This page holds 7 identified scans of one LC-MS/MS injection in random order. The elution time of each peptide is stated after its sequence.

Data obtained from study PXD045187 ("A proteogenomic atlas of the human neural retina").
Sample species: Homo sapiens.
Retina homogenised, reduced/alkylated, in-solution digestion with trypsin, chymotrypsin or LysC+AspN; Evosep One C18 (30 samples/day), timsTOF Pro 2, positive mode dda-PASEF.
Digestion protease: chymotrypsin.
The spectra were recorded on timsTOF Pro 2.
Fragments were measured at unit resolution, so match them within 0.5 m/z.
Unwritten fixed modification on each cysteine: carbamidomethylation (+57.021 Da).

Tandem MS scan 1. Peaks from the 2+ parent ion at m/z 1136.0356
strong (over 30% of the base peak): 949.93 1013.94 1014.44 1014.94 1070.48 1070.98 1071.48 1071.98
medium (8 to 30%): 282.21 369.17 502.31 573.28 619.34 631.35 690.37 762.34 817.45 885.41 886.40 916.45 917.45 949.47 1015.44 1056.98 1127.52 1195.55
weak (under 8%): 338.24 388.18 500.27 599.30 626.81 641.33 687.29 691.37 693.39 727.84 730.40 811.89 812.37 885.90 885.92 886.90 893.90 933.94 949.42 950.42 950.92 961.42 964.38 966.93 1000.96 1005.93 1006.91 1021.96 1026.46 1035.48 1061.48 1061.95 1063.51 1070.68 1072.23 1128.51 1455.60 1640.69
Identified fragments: b3 282.21, y4 502.31, b6 619.34, y5 631.35, b7 690.37, b7 isotope 691.37, b13^2+ 727.84, y6 730.40, b14-H2O^2+ 762.34, y7 817.45, b16^2+ 885.41, b9 916.45, b17^2+ 949.47, b18^2+ 1014.44, a10 1035.48, b10 1063.51, b19^2+ 1070.98, b15 1640.69
Assignment: APIHAEAPEFMEMSVEQEIL
How sure: very high, 99%
Recorded at 41.6 min

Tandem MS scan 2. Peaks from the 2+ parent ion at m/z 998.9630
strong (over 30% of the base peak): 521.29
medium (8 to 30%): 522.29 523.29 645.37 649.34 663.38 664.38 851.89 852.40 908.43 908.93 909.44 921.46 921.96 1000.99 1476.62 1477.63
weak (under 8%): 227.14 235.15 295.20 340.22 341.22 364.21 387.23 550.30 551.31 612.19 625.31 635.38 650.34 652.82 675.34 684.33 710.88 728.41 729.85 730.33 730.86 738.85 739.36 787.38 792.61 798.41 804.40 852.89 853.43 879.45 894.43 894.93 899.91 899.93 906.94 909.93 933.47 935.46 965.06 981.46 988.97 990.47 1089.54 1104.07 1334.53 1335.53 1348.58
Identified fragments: b2 235.15, y2 295.20, b3-H2O 364.21, y4 521.29, b5 550.30, a6 635.38, b6-H2O 645.37, y5 649.34, y5 isotope 650.34, b6 663.38, b6 isotope 664.38, b15^2+ 851.89, b16^2+ 908.43, y11 1334.53, b12 1348.58, b13 1476.62, b13 isotope 1477.63
Assignment: HPFPALPENEDTQPELY
How sure: very high, 99%
Recorded at 31.3 min

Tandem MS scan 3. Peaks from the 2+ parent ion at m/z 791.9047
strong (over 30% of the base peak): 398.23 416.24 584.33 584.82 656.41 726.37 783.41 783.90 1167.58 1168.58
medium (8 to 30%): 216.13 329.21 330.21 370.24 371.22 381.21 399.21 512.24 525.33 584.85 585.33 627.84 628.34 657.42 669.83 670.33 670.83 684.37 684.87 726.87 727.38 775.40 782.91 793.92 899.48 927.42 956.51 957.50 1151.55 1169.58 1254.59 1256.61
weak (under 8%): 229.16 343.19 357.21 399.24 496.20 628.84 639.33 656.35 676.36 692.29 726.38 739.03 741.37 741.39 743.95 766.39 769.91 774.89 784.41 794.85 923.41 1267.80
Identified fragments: b2 216.13, b3 329.21, y3-NH3 357.21, b4-H2O 398.23, b4 416.24, b5-NH3 496.20, y12^2+ 584.33, y13^2+ 627.84, y6-NH3 639.33, y6 656.41, y6 isotope 657.42, b14^2+ 669.83, b7 684.37, b15^2+ 726.37, b8 741.37, parent-H2O^2+ 782.91, y9 899.48, b10 927.42, y10 956.51, y10 isotope 957.50, y12 1167.58, y12 isotope 1168.58, y13 1254.59
Assignment: TNLSPNGGGEPKGELL
How sure: very high, 99%
Recorded at 23.4 min

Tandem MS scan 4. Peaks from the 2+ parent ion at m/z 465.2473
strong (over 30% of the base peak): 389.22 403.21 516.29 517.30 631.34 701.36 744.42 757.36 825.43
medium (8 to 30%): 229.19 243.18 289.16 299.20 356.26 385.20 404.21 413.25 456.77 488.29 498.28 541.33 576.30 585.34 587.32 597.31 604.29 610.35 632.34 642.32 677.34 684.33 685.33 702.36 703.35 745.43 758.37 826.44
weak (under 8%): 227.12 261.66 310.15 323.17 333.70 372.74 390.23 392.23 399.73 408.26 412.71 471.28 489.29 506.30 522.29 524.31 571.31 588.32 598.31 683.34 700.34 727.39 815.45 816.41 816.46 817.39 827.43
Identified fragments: y2 229.19, b3 299.20, y6^2+ 372.74, a4 385.20, y3 389.22, y3 isotope 390.23, y7^2+ 408.26, b4 413.25, y4 517.30, b5-NH3 524.31, b5 541.33, y5 631.34, y5 isotope 632.34, b6-H2O 683.34, b6-NH3 684.33, b6-NH3 isotope 685.33, b6 701.36, b6 isotope 702.36, y6-NH3 727.39, y6 744.42, y6 isotope 745.43, y7 815.45
Assignment: NAINKCPL
How sure: very high, 99%
Recorded at 15.4 min

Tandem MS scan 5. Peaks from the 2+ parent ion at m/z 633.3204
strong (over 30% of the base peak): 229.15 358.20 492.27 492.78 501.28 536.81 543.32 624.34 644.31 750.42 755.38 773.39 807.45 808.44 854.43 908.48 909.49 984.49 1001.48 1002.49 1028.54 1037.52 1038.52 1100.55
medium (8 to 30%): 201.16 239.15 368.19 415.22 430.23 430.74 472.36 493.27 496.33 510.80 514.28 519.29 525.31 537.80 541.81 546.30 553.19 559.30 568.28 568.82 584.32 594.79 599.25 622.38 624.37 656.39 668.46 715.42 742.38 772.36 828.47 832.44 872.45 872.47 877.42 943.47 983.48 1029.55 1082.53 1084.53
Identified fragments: a2 201.16, b2 229.15, b3 358.20, b9^2+ 501.28, y9^2+ 519.29, y5 622.38, parent-H2O^2+ 624.34, b6 644.31, y6 750.42, b7-NH3 755.38, b7 772.36, y7 807.45, y7 isotope 808.44, a8 872.47, y8 908.48, y8 isotope 909.49, b9-H2O 983.48, b9-NH3 984.49, b9 1001.48, b9 isotope 1002.49, y9 1037.52, y9 isotope 1038.52, b10-H2O 1082.53, b10 1100.55
Assignment: DIETGQQKTVF
How sure: very high, 99%
Recorded at 22.1 min

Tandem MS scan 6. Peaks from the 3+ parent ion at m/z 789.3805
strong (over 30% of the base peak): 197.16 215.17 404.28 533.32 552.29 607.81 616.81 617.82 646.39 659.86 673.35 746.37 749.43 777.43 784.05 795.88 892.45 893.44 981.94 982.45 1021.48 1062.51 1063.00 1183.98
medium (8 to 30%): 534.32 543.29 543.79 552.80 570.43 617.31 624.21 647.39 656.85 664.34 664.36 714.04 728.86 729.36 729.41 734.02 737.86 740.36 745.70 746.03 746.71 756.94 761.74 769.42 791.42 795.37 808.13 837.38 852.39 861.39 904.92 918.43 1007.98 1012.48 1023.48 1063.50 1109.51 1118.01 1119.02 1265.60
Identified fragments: a2 215.17, y4 404.28, y5 533.32, y5 isotope 534.32, b10-H2O^2+ 543.29, b10^2+ 552.29, b11-H2O^2+ 607.81, b11^2+ 616.81, y6 646.39, b12-H2O^2+ 664.36, b12^2+ 673.35, b13-H2O^2+ 728.86, b13^2+ 737.86, y20^3+ 746.71, y7 777.43, b14^2+ or y14-H2O^2+ 795.37, b15^2+ 861.39, y8 892.45, y8 isotope 893.44, b17^2+ 981.94, y18^2+ 1012.48, y9 1021.48, y19^2+ 1063.00, b20^2+ 1118.01
Assignment: EITGRTTTNEELEDMLESGKL
How sure: very high, 99%
Recorded at 33.5 min

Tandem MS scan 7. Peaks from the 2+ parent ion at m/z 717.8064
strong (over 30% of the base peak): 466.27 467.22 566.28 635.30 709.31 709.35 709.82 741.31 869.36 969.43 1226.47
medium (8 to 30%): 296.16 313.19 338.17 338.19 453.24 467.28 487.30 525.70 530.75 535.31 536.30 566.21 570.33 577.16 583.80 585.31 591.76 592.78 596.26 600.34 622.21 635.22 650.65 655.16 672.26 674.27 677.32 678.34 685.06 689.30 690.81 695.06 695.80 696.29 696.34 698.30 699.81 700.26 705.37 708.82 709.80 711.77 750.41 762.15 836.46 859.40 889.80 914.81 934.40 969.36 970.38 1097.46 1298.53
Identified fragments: b3 338.19, y4 466.27, b4 467.22, b5 566.28, b11^2+ 635.30, b6-NH3 677.32, parent-H2O^2+ 708.82, y6 741.31, y7 869.36, b8 969.43, b8 isotope 970.38, y9 1097.46, y10 1226.47
Assignment: HAEEVQCDGRSF
How sure: very high, 99%
Recorded at 12.2 min